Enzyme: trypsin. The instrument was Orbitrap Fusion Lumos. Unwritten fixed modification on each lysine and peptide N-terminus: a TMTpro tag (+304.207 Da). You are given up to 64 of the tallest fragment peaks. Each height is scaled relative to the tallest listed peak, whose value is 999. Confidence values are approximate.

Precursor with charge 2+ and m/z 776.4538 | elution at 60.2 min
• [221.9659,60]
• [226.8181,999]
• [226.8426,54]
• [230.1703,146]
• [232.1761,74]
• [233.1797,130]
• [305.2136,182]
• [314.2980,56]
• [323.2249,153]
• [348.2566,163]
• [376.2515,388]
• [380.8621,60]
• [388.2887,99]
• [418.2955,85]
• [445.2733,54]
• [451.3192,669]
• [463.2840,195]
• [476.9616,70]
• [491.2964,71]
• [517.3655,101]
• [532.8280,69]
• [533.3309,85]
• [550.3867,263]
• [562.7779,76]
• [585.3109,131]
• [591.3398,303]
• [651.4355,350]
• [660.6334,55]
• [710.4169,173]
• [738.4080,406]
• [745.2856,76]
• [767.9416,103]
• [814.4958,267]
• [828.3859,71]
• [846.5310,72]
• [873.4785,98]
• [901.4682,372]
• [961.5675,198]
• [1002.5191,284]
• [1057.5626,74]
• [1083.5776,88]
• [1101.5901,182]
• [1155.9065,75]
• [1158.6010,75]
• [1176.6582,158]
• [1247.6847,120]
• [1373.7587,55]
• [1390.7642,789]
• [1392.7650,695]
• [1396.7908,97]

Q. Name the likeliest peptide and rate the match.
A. ASQFYTVK, very strong

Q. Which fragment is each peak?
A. 451.3192 is y1 | 550.3867 is y2 | 651.4355 is y3 | 814.4958 is y4 | 961.5675 is y5 | 1176.6582 is y7 | 376.2515 is b1 | 463.2840 is b2 | 591.3398 is b3 | 738.4080 is b4 | 901.4682 is b5 | 1002.5191 is b6 | 1101.5901 is b7 | 445.2733 is b2-18 | 1083.5776 is b7-18 | 348.2566 is a1 | 710.4169 is a4 | 873.4785 is a5 | 767.9416 is precursor-17^2+ | 305.2136 is intact tag

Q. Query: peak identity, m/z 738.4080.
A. The peak at m/z 738.4080 is assigned to b4, which represents the first 4 residues (ASQF), charge 1+.

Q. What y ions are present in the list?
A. y1, y2, y3, y4, y5 and y7.